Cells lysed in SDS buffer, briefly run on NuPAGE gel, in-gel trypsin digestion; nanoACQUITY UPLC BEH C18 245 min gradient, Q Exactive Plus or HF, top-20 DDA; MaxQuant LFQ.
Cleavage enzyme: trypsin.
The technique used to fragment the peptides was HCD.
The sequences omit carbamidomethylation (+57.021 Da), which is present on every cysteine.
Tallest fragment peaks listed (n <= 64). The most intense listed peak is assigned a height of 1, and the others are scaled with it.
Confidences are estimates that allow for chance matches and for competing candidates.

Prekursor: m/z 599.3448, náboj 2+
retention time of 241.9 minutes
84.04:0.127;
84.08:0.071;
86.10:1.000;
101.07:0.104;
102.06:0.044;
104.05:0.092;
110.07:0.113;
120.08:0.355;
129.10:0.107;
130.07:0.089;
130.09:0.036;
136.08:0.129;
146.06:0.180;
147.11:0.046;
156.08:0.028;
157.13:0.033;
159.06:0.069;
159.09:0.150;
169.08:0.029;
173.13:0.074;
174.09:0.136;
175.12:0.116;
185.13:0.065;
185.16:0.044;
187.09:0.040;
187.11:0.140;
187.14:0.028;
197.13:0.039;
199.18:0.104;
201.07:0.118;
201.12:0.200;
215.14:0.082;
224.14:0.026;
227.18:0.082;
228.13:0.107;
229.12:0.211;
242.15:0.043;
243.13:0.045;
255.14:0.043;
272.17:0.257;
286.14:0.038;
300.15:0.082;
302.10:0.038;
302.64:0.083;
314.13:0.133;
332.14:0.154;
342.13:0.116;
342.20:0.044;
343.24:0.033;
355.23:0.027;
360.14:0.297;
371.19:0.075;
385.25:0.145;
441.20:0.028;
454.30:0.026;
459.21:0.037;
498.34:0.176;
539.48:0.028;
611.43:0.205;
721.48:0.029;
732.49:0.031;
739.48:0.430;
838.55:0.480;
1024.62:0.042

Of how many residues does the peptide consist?
9 amino acid residues.

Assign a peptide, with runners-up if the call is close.
(+42.01)-MWVQLLIPR, probability 99%

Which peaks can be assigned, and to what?
| m/z | ion |
|---|---|
| 84.04 | immonium Q-NH3 |
| 86.10 | immonium L/I |
| 101.07 | immonium Q |
| 104.05 | immonium M |
| 146.06 | a1 |
| 159.09 | immonium W |
| 175.12 | y1 |
| 199.18 | internal LL-CO |
| 227.18 | internal LL |
| 228.13 | internal VQ |
| 242.15 | internal QL |
| 255.14 | y2-NH3 |
| 272.17 | y2 |
| 332.14 | a2 |
| 342.13 | b2-H2O |
| 355.23 | internal QLL |
| 360.14 | b2 |
| 385.25 | y3 |
| 441.20 | b3-H2O |
| 454.30 | internal VQLL |
| 459.21 | b3 |
| 498.34 | y4 |
| 611.43 | y5 |
| 739.48 | y6 |
| 838.55 | y7 |
| 1024.62 | y8 |

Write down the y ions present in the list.
y1, y2, y3, y4, y5, y6, y7 and y8.